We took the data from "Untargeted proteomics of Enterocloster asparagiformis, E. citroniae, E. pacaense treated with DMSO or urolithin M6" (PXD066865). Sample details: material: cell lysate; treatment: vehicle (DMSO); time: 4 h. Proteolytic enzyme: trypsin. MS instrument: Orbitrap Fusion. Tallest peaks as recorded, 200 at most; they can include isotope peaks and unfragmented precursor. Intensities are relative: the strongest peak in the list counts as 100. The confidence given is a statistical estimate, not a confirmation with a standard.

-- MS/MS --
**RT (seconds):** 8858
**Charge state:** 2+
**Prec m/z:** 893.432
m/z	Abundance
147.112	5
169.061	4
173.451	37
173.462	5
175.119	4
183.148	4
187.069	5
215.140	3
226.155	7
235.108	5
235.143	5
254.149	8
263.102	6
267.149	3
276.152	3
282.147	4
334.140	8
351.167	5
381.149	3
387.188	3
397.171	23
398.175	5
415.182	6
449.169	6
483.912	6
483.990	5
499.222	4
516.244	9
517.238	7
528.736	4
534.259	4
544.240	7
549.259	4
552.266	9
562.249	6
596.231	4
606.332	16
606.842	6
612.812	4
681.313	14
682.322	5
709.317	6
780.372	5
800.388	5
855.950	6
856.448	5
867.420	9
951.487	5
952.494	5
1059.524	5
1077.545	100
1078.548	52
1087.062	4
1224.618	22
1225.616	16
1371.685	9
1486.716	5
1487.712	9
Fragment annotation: 147.112 y1 +K, 276.152 y2 +E, 552.266 y4 +FE, 681.313 y5 +E, 780.372 y6 +V, 867.420 y7 +S, 1077.545 y9 +PL, 1224.618 y10 +F, 612.812 y10^2, 1371.685 y11 +F, 1486.716 y12 +D, 800.388 y13^2 +I, 187.069 b2 +EG, 415.182 b4 +ID, 562.249 b5 +F, 709.317 b6 +F, 387.188 y3-H2O, 534.259 y4-H2O, 1059.524 y9-H2O, 169.061 b2-H2O, 282.147 b3-H2O, 397.171 b4-H2O, 544.240 b5-H2O, 235.108 internal DF-CO, 263.102 internal DF, 398.175 b4-H2O+i, 682.322 y5+i, 1078.548 y9+i, 1225.616 y10+i, 1487.712 y12+i
What it could be:
1. EGIDFFPLSVEFEEK (confidence 99%)
Mods: none | Elemental formula: C84H120N16O27 | Share of listed intensity explained: 66% | Bonds covered: 11 of 14 | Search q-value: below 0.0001 | Source protein: Polyribonucleotide nucleotidyltransferase (pnp, C0CZS2) | Precursor neutral mass: 1784.849 Da